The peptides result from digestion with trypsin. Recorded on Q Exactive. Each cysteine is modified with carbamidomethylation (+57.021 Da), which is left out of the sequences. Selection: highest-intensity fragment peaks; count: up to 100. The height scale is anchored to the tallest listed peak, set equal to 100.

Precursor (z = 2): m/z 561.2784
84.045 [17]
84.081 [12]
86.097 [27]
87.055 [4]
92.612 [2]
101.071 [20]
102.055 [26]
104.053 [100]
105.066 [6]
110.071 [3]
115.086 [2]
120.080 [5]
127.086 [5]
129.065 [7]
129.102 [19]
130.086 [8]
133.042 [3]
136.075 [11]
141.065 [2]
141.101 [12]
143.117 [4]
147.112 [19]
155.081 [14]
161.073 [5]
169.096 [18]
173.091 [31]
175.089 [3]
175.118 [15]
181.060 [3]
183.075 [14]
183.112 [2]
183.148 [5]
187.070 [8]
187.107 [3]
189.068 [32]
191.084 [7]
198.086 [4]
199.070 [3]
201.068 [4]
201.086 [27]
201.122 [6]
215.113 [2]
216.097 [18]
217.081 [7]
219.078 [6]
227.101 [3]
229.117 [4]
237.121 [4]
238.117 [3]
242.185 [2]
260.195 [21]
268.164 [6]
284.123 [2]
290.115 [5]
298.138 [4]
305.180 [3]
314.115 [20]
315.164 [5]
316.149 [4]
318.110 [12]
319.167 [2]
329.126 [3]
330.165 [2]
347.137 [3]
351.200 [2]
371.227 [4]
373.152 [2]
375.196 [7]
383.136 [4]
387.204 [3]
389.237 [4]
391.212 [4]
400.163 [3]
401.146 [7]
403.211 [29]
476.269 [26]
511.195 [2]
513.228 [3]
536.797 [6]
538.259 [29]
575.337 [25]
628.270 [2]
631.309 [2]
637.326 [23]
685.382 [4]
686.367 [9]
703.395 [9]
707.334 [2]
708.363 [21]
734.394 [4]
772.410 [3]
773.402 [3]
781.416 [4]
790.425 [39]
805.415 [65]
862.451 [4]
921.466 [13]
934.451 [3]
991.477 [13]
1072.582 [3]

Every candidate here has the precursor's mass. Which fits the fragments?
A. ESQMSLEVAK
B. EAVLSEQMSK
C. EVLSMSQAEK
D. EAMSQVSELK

Result: D, EAMSQVSELK. The b and y ion matches total 2 for A, 3 for B, 2 for C and 9 for D.

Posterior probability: 99%
Fragment annotation: {"y1 +K": 147.11, "y2 +L": 260.20, "y3 +E": 389.24, "y4 +S": 476.27, "y5 +V": 575.34, "y6 +Q": 703.40, "y7 +S": 790.43, "y8 +M": 921.47, "b2 +EA": 201.09, "y1-H2O": 129.10, "y1-NH3": 130.09, "y2-H2O": 242.19, "y3-H2O": 371.23, "y6-H2O": 685.38, "y6-NH3": 686.37, "y7-H2O": 772.41, "y7-NH3": 773.40, "y7-NH3++": 387.20, "b2-H2O": 183.08, "b3-H2O": 314.12, "b4-H2O": 401.15, "b6-H2O": 628.27, "a1": 102.06, "a2": 173.09, "internal VS-H2O": 169.10, "internal VS": 187.11, "internal MS-CO": 191.08, "internal SQ-H2O": 198.09, "internal SE-H2O": 199.07, "internal MS-H2O": 201.07, "internal SQ": 216.10, "internal SE": 217.08, "internal MS": 219.08, "internal AMS": 290.12, "internal VSE-H2O": 298.14, "internal SQV": 315.16, "internal VSE": 316.15, "internal MSQ-H2O": 329.13, "internal SEL": 330.17, "internal MSQ": 347.14, "imm. E-H2O": 84.05, "imm. K-NH3": 84.08, "imm. L/I": 86.10, "imm. Q": 101.07, "imm. M": 104.05}